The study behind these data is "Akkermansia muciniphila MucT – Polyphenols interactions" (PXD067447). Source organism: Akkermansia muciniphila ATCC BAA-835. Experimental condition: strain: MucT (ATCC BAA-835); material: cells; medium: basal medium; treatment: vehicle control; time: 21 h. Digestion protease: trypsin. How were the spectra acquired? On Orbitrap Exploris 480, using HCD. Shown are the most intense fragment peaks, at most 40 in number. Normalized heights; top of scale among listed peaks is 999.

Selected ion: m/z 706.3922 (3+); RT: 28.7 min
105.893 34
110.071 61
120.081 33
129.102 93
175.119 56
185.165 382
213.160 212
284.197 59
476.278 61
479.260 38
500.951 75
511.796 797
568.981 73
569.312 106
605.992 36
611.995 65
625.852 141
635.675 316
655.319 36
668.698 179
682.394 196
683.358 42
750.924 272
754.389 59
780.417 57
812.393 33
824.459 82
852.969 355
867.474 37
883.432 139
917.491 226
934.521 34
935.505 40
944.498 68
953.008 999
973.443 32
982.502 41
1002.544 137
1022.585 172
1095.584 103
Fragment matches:
| m/z | ion |
|---|---|
| 175.119 | y1+ |
| 476.278 | y8++ |
| 1022.585 | y9+ |
| 511.796 | y9++ |
| 569.312 | y10++ |
| 625.852 | y11++ |
| 682.394 | y12++ |
| 750.924 | y13++ |
| 824.459 | y14++ |
| 852.969 | y15++ |
| 917.491 | y16++ |
| 611.995 | y16+++ |
| 953.008 | y17++ |
| 635.675 | y17+++ |
| 1002.544 | y18++ |
| 668.698 | y18+++ |
| 213.160 | b2+ |
| 284.197 | b3+ |
| 754.389 | b7+ |
| 867.474 | b8+ |
| 1095.584 | b10+ |
| 934.521 | y8-NH3+ |
| 944.498 | y17-NH3++ |
| 185.165 | a2+ |
| 479.260 | internal HLLD |
| 110.071 | immonium H |
| 120.081 | immonium F |
Putative IDs: {"IVAEGFHLLDAPPQRLNAR": "confident"}
Modifications: none
From protein: Transketolase central region (Amuc_0886, B2UQI4)
Protein positions: 275-293
Neutral mass: 2116.155 Da
Order not shown by the fragments: P12-A18